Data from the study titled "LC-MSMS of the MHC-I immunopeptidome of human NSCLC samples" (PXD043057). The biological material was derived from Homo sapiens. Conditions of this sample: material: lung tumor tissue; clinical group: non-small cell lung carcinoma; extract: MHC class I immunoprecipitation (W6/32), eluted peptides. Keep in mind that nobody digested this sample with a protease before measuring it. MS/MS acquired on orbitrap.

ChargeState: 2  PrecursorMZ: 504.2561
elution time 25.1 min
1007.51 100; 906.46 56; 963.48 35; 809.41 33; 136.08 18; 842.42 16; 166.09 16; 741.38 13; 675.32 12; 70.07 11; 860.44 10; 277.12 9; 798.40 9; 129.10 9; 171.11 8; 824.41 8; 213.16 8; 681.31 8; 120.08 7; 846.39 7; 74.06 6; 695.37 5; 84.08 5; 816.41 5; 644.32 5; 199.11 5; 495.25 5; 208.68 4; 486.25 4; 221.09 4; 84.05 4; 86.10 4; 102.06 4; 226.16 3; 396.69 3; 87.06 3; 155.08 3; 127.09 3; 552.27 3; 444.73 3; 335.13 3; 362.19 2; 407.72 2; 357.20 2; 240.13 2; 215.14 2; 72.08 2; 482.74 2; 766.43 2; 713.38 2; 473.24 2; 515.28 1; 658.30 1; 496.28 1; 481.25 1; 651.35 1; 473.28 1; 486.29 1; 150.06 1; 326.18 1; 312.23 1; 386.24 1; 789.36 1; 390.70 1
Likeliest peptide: TPKEKEEF (secure)
PTMs: none | Chemical formula: C45H70N10O16 | Theoretical neutral mass: 1006.4971 Da | Precursor error: +0.5 ppm
Peaks accounted for: 70.07 -> Imm-P, 74.06 -> a1, 84.05 -> Imm-E-H2O, 84.08 -> Imm-K-NH3, 102.06 -> Imm-E, 120.08 -> Imm-F, 166.09 -> y1, 171.11 -> a2, 199.11 -> b2, 277.12 -> y2-H2O, 357.20 -> b6²⁺, 386.24 -> internal KEK, 396.69 -> y6-NH3²⁺, 444.73 -> y7-H2O²⁺, 495.25 -> prec-H2O²⁺, 515.28 -> internal KEKE, 552.27 -> y4, 681.31 -> y5, 695.37 -> b6-H2O, 713.38 -> b6, 741.38 -> internal PKEKEE, 809.41 -> y6, 824.41 -> b7-H2O, 842.42 -> b7, 906.46 -> y7, 1007.51 -> prec
Likely interfering peptide: YGNPRTNGM [z=2] - 150.06 -> y1, 221.09 -> b2, 335.13 -> b3, 675.32 -> y6, 789.36 -> y7, 846.39 -> y8